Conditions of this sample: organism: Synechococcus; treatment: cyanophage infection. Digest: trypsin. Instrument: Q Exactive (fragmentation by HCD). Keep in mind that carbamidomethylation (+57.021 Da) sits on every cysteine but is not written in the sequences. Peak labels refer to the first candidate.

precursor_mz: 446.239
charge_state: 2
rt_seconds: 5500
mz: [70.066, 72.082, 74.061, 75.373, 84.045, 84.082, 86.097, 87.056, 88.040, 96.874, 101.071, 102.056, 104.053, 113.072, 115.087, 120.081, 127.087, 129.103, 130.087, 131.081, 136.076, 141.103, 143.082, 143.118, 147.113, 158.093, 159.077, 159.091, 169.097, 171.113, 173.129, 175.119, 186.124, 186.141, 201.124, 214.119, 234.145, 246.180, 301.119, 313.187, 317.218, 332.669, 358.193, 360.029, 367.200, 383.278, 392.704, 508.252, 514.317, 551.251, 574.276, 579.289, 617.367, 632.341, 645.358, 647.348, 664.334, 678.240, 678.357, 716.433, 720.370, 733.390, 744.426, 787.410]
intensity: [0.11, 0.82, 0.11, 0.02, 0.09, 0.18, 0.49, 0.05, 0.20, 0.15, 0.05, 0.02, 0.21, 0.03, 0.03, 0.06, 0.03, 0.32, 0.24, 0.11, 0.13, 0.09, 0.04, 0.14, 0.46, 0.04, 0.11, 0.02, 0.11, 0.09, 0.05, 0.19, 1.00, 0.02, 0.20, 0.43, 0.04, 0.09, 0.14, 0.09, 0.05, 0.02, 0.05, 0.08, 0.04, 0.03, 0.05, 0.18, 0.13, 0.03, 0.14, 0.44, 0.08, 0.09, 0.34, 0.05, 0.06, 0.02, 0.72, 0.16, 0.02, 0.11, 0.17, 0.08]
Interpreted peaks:
y1 175.119
y4 508.252
y5 579.289
y6 678.357
b2 214.119
b3 313.187
y1-NH3 158.093
b4-NH3 367.200
a1 87.056
a2 186.124
int. VA-CO 143.118
int. VA 171.113
immonium V 72.082
immonium E-H2O 84.045
immonium E 102.056
immonium F 120.081
Match: NVVAGFER (highly likely, 90%)
PTMs: none | Formula: C39H62N12O12 | Theoretical neutral mass: 890.4610 Da | Share of listed intensity explained: 44% | Bonds covered: 4 of 7 | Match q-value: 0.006 | Precursor neutral mass: 890.463 Da | Order not fixed by the main ion series: N1-V2, G5-E7